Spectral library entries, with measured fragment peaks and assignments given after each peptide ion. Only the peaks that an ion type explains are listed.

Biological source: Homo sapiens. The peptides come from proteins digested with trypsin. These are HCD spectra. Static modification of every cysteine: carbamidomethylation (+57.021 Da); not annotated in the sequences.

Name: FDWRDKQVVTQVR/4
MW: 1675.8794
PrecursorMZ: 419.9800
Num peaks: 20
120.08 100 Imm-F
158.09 8 y_1-NH3
159.09 6 Imm-W
175.12 28 y_1
230.11 10 int(TQ)
235.11 13 a_2
257.16 9 y_2-NH3
263.10 12 b_2
274.19 27 y_2
384.24 7 y_3-H2O
385.22 22 y_3-NH3
402.25 29 y_3
458.22 9 int(DWR)
486.27 8 y_4-NH3
488.74 7 b_7++
503.30 87 y_4
538.27 8 b_8++
584.35 6 y_5-H2O
586.31 12 int(WRDK)
602.36 13 y_5
Reliability: 0.99

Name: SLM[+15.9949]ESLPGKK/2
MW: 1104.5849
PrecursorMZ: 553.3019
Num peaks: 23
129.10 22 y_1-H2O
130.09 5 y_1-NH3
147.11 13 y_1
173.13 100 a_2
186.12 6 int(GK)
201.12 33 b_2
259.07 4 int(M[+15.9949]E-H2O)
277.09 20 int(M[+15.9949]E)
283.18 39 int(PGK)
332.23 5 y_3
348.16 13 b_3
390.17 4 int(LM[+15.9949]E)
413.20 4 b_4-CH4SO
421.24 16 y_8-CH4SO++
429.28 89 y_4
453.24 67 y_8++
509.79 15 y_9++
521.30 31 precursor-CH4SO++
542.37 13 y_5
629.40 43 y_6
740.43 7 y_7-H2O
758.44 54 y_7
905.48 56 y_8
Reliability: 0.99

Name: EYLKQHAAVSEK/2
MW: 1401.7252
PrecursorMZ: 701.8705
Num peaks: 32
129.10 100 y_1-H2O
130.09 17 y_1-NH3
136.08 12 Imm-Y
147.11 45 y_1
242.19 22 int(LK)
258.14 29 y_2-H2O
265.12 91 a_2
275.10 20 b_2-H2O
276.16 20 y_2
280.14 10 int(HAA)
293.11 67 b_2
363.19 67 y_3
379.21 17 int(HAAV)
408.20 11 int(QHAA)
426.22 10 y_8-H2O++
426.72 16 b_7-H2O++
435.73 9 b_7++
499.27 17 y_9++
533.29 37 y_5
555.82 18 y_10++
604.33 38 y_6
637.35 9 y_11++
637.85 10 y_11++ M+1
644.34 16 b_5-H2O
692.86 18 precursor-H2O++
741.39 63 y_7
851.43 19 y_8-H2O
869.45 35 y_8
941.49 11 b_8
997.54 35 y_9
1040.55 13 b_9
1110.63 12 y_10
Reliability: 0.99